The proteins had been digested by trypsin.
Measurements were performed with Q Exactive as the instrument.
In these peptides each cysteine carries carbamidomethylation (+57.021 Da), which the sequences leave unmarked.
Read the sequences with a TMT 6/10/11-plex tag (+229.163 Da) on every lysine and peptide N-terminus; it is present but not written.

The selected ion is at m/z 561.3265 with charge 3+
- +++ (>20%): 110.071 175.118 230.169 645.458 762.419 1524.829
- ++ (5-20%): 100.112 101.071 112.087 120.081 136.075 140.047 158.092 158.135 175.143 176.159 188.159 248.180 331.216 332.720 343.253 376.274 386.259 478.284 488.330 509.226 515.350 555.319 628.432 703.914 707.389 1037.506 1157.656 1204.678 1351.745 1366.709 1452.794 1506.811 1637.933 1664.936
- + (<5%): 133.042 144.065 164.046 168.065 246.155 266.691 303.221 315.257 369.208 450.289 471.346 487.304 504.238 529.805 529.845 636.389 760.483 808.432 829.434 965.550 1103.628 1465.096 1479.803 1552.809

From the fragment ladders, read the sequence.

The 3+ precursor ion, m/z 561.3265, has neutral mass 1680.958 Da.

Beginning at water plus a proton (19.018), read the y ions from the C-terminus:
y1 175.118: +156.100 = R
y3 645.458: +470.340 = tentatively K(+229.16) + L/I, order unknown
y4 760.483: +115.025 = D
y 1103.628: +343.145 = unidentified residues
y 1204.678: +101.050 = T
y 1351.745: +147.067 = F
Difference between MH+ and the last y ion: 330.22 = T with the terminal +229.16

Reading from the N-terminal end, the b series starts at a proton (1.007):
b1 331.216: +330.209 = T with the terminal +229.16
b2 478.284: +147.068 = F
b4 707.389: +229.105 = tentatively Q + T, order unknown
b5 808.432: +101.043 = T
b7 1037.506: +229.074 = tentatively D + N, order unknown
From the final b ion to the full peptide (MH+, water subtracted): 626.45 = unidentified residues

Across the two ladders, b 707.389 to the complement of y 1103.628: 128.04 = Q
Across the two ladders, b 808.432 to the complement of y 760.483: 114.06 = N

Reading, N- to C-terminus: TFTQTND[470.340]R (unresolved stretches are given as masses).

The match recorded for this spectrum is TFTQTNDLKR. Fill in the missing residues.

470.340 = LK(tmt) (calculated 470.342)
Calculated mass 1680.956 Da; observed 1680.958 Da.

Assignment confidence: 99%
Assigned peaks: 175.118 = y1+, 266.691 = y2++, 645.458 = y3+, 760.483 = y4+, 1103.628 = y7+, 1204.678 = y8+, 1351.745 = y9+, 331.216 = b1+, 478.284 = b2+, 707.389 = b4+, 808.432 = b5+, 1037.506 = b7+, 158.092 = y1-NH3+, 515.350 = y2-NH3+, 628.432 = y3-NH3+, 303.221 = a1+, 450.289 = a2+, 555.319 = precursor-H2O+++, 101.071 = imm(Q), 112.087 = imm(R-NH3), 120.081 = imm(F), 230.169 = intact tag